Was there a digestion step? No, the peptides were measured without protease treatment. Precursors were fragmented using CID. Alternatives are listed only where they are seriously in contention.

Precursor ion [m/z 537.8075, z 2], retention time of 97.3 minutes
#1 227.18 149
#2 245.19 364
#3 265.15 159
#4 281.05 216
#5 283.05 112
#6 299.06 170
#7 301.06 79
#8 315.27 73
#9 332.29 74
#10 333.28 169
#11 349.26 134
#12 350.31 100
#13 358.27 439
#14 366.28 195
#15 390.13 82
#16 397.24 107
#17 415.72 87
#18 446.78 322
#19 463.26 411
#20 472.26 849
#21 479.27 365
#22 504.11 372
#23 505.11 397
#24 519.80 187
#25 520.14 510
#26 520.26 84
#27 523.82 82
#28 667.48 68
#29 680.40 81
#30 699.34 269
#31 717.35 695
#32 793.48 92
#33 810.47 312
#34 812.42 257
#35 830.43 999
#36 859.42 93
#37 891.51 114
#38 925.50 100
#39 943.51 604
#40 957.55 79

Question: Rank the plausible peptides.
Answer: EYDPVIILI (0.99)

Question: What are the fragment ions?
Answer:
830.43  b7
717.35  b6
943.51  b8
358.27  y3
245.19  y2
699.34  b6-H2O
812.42  b7-H2O
227.18  y2-H2O
925.50  b8-H2O
390.13  b3-H2O
667.48  y6